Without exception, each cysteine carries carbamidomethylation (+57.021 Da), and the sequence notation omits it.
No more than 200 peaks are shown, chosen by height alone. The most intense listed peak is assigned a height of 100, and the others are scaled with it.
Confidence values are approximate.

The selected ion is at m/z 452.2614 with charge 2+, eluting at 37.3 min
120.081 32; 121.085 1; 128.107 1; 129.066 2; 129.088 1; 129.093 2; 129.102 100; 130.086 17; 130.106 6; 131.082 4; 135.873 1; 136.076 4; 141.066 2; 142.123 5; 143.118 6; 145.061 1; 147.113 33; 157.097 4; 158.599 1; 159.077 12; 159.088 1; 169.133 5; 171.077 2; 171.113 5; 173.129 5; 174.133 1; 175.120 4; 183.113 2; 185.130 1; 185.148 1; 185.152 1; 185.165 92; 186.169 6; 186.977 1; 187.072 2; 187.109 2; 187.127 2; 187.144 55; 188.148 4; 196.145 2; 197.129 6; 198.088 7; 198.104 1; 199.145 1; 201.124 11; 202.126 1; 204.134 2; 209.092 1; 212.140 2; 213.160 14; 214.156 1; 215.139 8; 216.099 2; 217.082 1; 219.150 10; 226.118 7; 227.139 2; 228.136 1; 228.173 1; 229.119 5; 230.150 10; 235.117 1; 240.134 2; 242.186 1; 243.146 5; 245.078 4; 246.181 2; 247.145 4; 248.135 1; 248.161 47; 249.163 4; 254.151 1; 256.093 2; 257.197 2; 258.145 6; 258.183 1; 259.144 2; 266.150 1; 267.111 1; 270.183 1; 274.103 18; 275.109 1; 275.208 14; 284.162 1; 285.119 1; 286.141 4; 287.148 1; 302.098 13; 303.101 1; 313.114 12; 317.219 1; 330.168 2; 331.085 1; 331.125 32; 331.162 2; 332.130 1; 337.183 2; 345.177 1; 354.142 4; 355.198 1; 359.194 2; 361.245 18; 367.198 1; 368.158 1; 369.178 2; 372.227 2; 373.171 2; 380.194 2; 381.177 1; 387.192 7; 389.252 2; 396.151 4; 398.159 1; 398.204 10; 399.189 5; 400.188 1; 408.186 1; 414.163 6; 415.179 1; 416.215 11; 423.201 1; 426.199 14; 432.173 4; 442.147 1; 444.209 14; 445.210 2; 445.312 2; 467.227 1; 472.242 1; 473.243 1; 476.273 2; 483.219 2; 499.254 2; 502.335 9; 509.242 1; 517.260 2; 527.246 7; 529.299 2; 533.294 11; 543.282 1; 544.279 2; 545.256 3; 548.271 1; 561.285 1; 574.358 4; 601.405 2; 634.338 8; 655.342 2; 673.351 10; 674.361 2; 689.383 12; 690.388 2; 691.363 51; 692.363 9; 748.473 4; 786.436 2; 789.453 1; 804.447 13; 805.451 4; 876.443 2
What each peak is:
| m/z | ion |
|---|---|
| 129.10 | y1-H2O |
| 130.09 | y1-NH3 |
| 130.11 | y1-H2O M+1 |
| 147.11 | y1 |
| 185.17 | a2 |
| 186.17 | a2 M+1 |
| 198.09 | int(GTG-H2O) |
| 213.16 | b2 |
| 216.10 | int(GTG) |
| 230.15 | y2-H2O |
| 242.19 | a3 |
| 248.16 | y2 |
| 249.16 | y2 M+1 |
| 256.09 | int(TGD-H2O) |
| 258.15 | y5-H2O++ |
| 270.18 | b3 |
| 274.10 | int(TGD) |
| 275.11 | int(TGD) M+1 |
| 286.14 | int(GDI) |
| 330.17 | int(DIT) |
| 331.13 | int(GTGD) |
| 332.13 | int(GTGD) M+1 |
| 337.18 | y7-H2O++ |
| 361.25 | y3 |
| 476.27 | y4 |
| 533.29 | y5 |
| 543.28 | b6 |
| 634.34 | y6 |
| 673.35 | y7-H2O |
| 691.36 | y7 |
| 692.36 | y7 M+1 |
| 786.44 | y8-H2O |
| 804.45 | y8 |
| 805.45 | y8 M+1 |
Candidates, best first:
1) VLGTGDITK (prob. 99%)
Modifications: none | Calculated mass: 902.5073 Da | From protein: Large ribosomal subunit protein uL15 (rplO, Q73PL3) | Location: 113-121 | Organism: Treponema denticola | Neutral mass: 902.508 Da
Likely interfering peptide: GVFVLNKK (2+), giving b2 157.10, y2 275.21, y3 389.25, y4 502.34, y5 601.41, y6 748.47

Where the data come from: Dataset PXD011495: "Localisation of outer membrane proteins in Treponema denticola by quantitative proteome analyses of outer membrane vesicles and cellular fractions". Taxonomy: Treponema denticola ATCC 35405. Conditions of this sample: strain: ATCC 35405. enzyme=trypsin. Spectra were recorded on Q Exactive using HCD fragmentation.